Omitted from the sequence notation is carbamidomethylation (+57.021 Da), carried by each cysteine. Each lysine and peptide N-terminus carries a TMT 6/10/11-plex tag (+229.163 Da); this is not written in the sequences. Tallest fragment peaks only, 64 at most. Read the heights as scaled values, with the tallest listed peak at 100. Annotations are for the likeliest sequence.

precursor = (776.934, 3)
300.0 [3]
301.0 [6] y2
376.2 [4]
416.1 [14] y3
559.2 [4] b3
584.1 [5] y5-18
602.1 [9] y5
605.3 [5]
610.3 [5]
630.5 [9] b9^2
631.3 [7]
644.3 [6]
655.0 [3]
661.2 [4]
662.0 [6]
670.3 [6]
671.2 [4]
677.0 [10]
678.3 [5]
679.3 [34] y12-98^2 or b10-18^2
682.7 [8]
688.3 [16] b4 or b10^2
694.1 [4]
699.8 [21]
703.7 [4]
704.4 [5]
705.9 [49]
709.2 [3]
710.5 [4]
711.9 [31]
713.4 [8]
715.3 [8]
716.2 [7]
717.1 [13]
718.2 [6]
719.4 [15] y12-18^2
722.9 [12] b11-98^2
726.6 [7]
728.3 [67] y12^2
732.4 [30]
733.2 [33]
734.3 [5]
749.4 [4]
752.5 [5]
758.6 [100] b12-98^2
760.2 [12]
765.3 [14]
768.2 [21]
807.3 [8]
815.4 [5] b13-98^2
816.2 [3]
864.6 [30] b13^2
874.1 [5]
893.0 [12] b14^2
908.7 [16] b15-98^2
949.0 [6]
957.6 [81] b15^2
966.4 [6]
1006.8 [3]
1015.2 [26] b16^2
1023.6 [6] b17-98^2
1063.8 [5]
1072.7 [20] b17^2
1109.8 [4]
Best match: EAEEGEDDRDS[Phospho]ANGEDDS[Phospho] 0.99
Mods: phosphorylation on S11 and phosphorylation on S18
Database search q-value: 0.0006
Protein: Heterogeneous nuclear ribonucleoproteins C1/C2 (HNRNPC, P07910)
Position in protein: 289-306
Protein's organism: Homo sapiens
Residues the ladder does not order: E1-E3, E4-E6, D7-R9, D10-N13

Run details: Organism(s): Homo sapiens. The study examines how short (3 h) amino acid withdrawal remodels the phosphoproteome of cytosolic and nuclear fractions of HEK293T cells. Fractionated samples from fed and starved cells were combined by TMT labelling, enriched for phosphopeptides and split into high-pH fractions. Experimental condition: strain: HEK293T; material: cells; extract: phosphopeptide enrichment (Fe-NTA); fraction: 1. Enzyme used for proteolysis: trypsin. Setup: Orbitrap Fusion Lumos, CID. Fragment tolerance: 0.5 m/z.